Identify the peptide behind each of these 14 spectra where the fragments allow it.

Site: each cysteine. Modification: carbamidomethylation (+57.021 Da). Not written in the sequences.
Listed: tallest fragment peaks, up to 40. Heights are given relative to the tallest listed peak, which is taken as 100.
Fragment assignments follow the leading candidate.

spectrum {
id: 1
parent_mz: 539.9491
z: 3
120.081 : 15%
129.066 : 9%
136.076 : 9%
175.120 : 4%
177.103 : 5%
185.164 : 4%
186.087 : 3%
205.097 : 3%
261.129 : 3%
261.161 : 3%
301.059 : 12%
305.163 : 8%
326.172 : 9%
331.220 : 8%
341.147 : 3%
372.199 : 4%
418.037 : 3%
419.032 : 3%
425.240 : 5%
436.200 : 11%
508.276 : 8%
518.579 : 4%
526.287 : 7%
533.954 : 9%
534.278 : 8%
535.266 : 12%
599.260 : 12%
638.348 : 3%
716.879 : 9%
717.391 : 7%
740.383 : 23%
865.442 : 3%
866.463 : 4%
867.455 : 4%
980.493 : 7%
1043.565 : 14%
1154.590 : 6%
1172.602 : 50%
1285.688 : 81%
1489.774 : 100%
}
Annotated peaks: 120.08 [imm F], 129.07 [b2], 175.12 [y1], 177.10 [internal GF-CO], 186.09 [b3], 205.10 [internal GF], 261.16 [internal FI], 331.22 [y2], 534.28 [parent-NH3+++], 716.88 [y11++], 1043.57 [y8], 1154.59 [b11-H2O], 1172.60 [b11], 1285.69 [y10], 1489.77 [y12]
What it could be: {"GAGFIEEQNLIDRR": "very high, 99%"}
Precursor error: -1.0 ppm
Neutral mass: 1616.825 Da

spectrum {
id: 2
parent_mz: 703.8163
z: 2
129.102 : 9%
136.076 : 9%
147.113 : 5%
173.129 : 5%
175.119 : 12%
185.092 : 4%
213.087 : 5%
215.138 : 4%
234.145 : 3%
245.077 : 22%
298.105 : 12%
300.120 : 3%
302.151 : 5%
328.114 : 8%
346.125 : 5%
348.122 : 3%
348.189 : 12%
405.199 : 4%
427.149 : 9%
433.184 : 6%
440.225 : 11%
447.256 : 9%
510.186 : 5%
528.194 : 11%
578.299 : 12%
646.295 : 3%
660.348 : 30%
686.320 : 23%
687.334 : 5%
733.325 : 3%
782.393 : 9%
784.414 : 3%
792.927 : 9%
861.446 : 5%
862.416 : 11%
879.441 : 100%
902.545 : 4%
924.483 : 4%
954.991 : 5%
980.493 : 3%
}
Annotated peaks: 129.10 [y1-H2O], 147.11 [y1], 234.15 [y2], 245.08 [internal DE], 298.11 [b3], 302.15 [internal PGF], 328.11 [internal DET-H2O], 346.13 [internal DET], 348.19 [y3], 427.15 [b4], 440.23 [y8++], 447.26 [y4], 510.19 [b5-H2O], 528.19 [b5], 578.30 [y5], 782.39 [y7], 862.42 [y8-NH3], 879.44 [y8], 980.49 [y9]
What it could be: {"(pyro)-QADETPGFMVNSK": "very high, 99%"}
Precursor error: -0.2 ppm
Neutral mass: 1405.618 Da

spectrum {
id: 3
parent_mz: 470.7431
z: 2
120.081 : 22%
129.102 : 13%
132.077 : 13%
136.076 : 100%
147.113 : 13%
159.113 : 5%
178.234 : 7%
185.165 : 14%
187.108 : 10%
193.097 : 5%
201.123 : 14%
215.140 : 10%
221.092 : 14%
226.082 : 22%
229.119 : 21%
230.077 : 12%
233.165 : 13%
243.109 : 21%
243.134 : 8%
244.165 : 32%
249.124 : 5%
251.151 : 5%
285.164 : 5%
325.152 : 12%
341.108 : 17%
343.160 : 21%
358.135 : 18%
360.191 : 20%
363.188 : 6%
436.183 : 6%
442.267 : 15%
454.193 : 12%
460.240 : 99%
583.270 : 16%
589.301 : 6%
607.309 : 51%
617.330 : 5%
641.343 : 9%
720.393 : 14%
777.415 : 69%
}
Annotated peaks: 120.08 [imm F], 129.10 [y1-H2O], 136.08 [imm Y], 147.11 [y1], 193.10 [a2], 221.09 [b2], 363.19 [y3], 460.24 [y4], 589.30 [y5-H2O], 607.31 [y5], 720.39 [y6], 777.42 [y7]
What it could be: {"YGIFPSEK": "very high, 99%"}
Precursor error: +1.6 ppm
Neutral mass: 939.472 Da

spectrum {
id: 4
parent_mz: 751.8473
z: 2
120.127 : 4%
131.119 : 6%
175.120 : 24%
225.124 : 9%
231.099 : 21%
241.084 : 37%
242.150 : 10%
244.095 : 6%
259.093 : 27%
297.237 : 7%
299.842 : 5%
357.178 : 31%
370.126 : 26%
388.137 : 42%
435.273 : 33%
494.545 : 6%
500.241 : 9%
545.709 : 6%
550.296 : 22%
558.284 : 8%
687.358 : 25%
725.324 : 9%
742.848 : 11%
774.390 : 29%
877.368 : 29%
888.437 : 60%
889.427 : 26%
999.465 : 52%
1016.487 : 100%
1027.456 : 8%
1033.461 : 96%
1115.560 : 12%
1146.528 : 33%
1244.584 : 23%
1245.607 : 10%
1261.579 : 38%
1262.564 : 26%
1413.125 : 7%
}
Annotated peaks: 175.12 [y1], 231.10 [a2], 241.08 [b2-H2O], 259.09 [b2], 357.18 [internal EVQ], 370.13 [b3-H2O], 388.14 [b3], 435.27 [y3], 500.24 [y8-NH3++], 550.30 [y4], 558.28 [y9++], 687.36 [y5], 742.85 [parent-H2O++], 774.39 [y6], 888.44 [y7], 999.47 [y8-NH3], 1016.49 [y8], 1115.56 [y9], 1244.58 [y10]
What it could be: {"EEEVQNSHDFIR": "very high, 99%"}
Precursor error: +0.2 ppm
Neutral mass: 1501.680 Da

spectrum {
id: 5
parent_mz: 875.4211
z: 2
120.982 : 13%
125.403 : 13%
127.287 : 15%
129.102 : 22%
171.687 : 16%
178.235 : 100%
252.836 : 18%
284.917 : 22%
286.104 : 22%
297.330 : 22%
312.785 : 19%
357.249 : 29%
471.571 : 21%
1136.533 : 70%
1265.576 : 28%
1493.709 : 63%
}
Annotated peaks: 1136.53 [y9], 1265.58 [y10], 1493.71 [y12]
What it could be: {"KQDLETELETCDLR": "low, 60%"}
Neutral mass: 1748.828 Da

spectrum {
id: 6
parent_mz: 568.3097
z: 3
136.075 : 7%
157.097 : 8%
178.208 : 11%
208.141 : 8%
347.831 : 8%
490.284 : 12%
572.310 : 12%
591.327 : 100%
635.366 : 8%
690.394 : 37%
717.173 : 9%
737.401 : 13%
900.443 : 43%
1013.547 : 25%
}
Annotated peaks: 490.28 [y4], 591.33 [y5], 690.39 [y6], 900.44 [b9]
What it could be: {"KLDPSSASNLVTAMLR": "high, 90%"}
Precursor error: -0.6 ppm
Neutral mass: 1701.907 Da

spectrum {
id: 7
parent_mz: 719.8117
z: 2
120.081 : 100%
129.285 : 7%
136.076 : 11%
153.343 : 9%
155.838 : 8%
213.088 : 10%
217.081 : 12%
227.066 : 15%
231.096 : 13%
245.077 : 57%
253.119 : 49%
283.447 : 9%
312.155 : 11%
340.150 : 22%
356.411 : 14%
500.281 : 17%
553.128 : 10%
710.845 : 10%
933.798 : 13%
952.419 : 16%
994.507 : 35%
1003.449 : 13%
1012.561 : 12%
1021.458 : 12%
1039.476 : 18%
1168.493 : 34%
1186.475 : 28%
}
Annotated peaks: 120.08 [imm F], 213.09 [internal ET-H2O], 217.08 [a2], 227.07 [b2-H2O], 231.10 [internal ET], 245.08 [b2], 253.12 [y2], 340.15 [b3-H2O], 952.42 [b8], 1021.46 [b9-H2O], 1039.48 [b9], 1168.49 [b10-H2O]
What it could be: {"EDIETLHNSM(ox)FS": "high, 90%"}
Precursor error: +0.4 ppm
Neutral mass: 1437.609 Da

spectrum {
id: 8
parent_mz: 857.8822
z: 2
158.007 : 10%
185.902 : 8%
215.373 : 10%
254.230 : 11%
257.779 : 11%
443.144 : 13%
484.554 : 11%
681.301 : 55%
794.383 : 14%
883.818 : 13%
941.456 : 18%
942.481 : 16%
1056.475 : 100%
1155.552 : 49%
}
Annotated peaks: 443.14 [b4-H2O], 681.30 [y7], 794.38 [y8], 941.46 [y9], 1056.48 [y10], 1155.55 [y11]
What it could be: {"ESEDVVDFLGSMSSGR": "high, 90%"}
Precursor error: -1.0 ppm
Neutral mass: 1713.750 Da

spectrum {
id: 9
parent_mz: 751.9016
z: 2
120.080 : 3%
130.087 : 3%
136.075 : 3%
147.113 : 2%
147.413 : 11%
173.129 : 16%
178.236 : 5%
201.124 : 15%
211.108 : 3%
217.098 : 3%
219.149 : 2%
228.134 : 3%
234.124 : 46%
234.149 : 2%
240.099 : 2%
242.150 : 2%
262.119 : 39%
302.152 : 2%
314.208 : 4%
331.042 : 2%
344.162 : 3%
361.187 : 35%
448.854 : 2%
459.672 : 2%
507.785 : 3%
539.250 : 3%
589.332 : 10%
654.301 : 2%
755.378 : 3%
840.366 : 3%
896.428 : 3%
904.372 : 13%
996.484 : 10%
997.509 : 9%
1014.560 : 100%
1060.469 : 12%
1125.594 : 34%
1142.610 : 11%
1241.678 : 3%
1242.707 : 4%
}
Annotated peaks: 120.08 [imm F], 130.09 [y1-NH3], 147.11 [y1], 228.13 [internal VQ], 234.12 [a2], 262.12 [b2], 344.16 [b3-NH3], 361.19 [b3], 507.79 [y9++], 589.33 [y5], 1014.56 [y9], 1125.59 [y10-NH3], 1142.61 [y10], 1241.68 [y11]
What it could be: {"NFVQPTNINNTLK": "high, 90%"}
Precursor error: -0.2 ppm
Neutral mass: 1501.789 Da

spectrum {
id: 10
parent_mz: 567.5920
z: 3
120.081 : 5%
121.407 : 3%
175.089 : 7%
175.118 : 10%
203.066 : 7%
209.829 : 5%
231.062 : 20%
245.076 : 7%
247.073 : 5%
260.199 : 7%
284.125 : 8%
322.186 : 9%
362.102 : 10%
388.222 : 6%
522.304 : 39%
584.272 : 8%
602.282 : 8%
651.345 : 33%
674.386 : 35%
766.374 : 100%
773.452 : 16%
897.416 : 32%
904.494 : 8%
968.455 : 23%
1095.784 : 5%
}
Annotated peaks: 120.08 [imm F], 175.12 [y1], 203.07 [b2], 245.08 [internal DE], 247.07 [internal MD], 284.13 [b3-H2O], 322.19 [y2], 522.30 [y4], 584.27 [b6-H2O], 602.28 [b6], 651.35 [y5], 766.37 [y6], 897.42 [y7], 968.46 [y8]
What it could be: {"DSVQTAMAMDESLFR": "very high, 99%"}
Precursor error: -0.2 ppm
Neutral mass: 1699.754 Da

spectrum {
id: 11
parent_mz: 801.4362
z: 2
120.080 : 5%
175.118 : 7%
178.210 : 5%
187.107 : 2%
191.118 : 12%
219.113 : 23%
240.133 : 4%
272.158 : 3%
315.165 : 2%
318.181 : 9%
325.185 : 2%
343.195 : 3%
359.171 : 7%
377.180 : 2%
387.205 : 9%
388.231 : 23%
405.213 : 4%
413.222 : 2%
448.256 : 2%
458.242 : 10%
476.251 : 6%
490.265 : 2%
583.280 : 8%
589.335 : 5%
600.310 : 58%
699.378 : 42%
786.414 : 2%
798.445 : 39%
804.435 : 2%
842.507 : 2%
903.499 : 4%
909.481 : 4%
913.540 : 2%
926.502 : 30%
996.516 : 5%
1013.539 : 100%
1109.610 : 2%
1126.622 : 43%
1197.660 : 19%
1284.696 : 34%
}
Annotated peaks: 120.08 [imm F], 175.12 [y1], 187.11 [internal VS], 191.12 [a2], 219.11 [b2], 272.16 [internal SAL], 315.17 [internal SQV], 318.18 [b3], 387.21 [b4-H2O], 388.23 [y4], 405.21 [b4], 448.26 [a5], 458.24 [b5-H2O], 476.25 [b5], 583.28 [y6-NH3], 589.34 [b6], 600.31 [y6], 699.38 [y7], 786.41 [b8-H2O], 798.45 [y8], 903.50 [b9], 909.48 [y9-NH3], 926.50 [y9], 996.52 [y10-NH3], 1013.54 [y10], 1126.62 [y11], 1197.66 [y12], 1284.70 [y13]
What it could be: {"AFVSALSQVVPDAAAR": "very high, 99%"}
Precursor error: +0.3 ppm
Neutral mass: 1600.858 Da

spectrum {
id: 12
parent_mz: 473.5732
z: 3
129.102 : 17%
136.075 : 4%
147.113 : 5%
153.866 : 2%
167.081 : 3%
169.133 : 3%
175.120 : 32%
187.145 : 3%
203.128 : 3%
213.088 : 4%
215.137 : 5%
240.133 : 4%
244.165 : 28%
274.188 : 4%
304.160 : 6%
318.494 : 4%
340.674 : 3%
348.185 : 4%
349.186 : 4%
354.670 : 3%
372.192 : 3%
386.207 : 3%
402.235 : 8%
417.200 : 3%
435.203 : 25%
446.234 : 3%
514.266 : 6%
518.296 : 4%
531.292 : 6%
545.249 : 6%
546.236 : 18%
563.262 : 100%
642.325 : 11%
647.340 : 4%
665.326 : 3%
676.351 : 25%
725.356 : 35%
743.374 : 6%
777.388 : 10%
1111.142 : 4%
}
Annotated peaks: 175.12 [y1], 240.13 [b2-NH3], 304.16 [y2], 372.19 [b6++], 386.21 [b3], 417.20 [y3-H2O], 435.20 [y3], 514.27 [b4], 545.25 [y4-H2O], 546.24 [y4-NH3], 563.26 [y4], 642.33 [b5], 676.35 [y5], 725.36 [b6-H2O], 743.37 [b6], 777.39 [y6]
What it could be: {"KQEQQTIQMER": "very high, 99%"}
Precursor error: -0.4 ppm
Neutral mass: 1417.698 Da

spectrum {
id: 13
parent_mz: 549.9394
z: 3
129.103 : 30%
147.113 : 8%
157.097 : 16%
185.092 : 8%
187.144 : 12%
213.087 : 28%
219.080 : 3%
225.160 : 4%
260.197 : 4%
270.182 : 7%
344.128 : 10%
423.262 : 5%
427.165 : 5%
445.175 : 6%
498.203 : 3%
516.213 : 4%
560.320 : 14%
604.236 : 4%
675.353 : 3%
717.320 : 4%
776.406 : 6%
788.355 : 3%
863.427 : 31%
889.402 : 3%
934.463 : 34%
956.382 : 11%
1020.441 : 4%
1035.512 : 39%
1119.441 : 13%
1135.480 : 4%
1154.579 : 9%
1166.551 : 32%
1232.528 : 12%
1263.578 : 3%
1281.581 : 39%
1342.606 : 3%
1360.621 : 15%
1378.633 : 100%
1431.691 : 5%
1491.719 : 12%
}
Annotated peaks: 129.10 [a2], 147.11 [y1], 157.10 [b2], 185.09 [internal PD-CO], 213.09 [internal PD], 260.20 [y2], 270.18 [b3], 344.13 [internal PDM], 423.26 [y3], 445.18 [internal PDMT], 516.21 [internal PDMTA], 560.32 [y4], 675.35 [y5], 863.43 [y7], 934.46 [y8], 1035.51 [y9], 1166.55 [y10], 1263.58 [y11-H2O], 1281.58 [y11], 1360.62 [y12-H2O], 1378.63 [y12], 1491.72 [y13]
What it could be: {"GVLPDMTASTDHYIK": "very high, 99%"}
Precursor error: -0.6 ppm
Neutral mass: 1646.796 Da

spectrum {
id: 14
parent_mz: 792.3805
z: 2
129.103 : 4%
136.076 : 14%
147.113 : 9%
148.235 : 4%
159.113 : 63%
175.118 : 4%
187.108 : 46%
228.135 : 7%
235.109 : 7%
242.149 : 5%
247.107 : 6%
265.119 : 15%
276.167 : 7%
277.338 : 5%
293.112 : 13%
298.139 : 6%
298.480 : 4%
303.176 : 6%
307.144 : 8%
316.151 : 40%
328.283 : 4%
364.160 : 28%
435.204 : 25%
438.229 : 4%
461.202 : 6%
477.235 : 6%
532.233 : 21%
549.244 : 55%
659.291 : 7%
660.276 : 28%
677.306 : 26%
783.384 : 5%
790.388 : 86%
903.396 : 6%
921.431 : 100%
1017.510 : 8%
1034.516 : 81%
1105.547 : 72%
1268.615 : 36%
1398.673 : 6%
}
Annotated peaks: 129.10 [y1-H2O], 136.08 [imm Y], 147.11 [y1], 159.11 [a2], 187.11 [b2], 235.11 [internal YA], 242.15 [internal LQ], 265.12 [internal EY-CO], 293.11 [internal EY], 298.14 [b3-H2O], 307.14 [y2], 316.15 [b3], 435.20 [y4], 461.20 [b4-H2O], 477.24 [internal EYAL], 549.24 [y5], 660.28 [y6-NH3], 677.31 [y6], 783.38 [parent-H2O++], 790.39 [y7], 921.43 [y8], 1017.51 [b9-H2O], 1034.52 [y9], 1105.55 [y10], 1268.62 [y11]
What it could be: {"SVEYALMLQNAGCK": "very high, 99%"}
Precursor error: -1.2 ppm
Neutral mass: 1582.746 Da

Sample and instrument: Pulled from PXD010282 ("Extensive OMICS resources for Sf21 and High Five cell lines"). Organisms in this study: Spodoptera frugiperda and Trichoplusia ni. Digestion was done with trypsin. Fragment peaks have been charge-reduced to 1+ wherever their charge could be determined.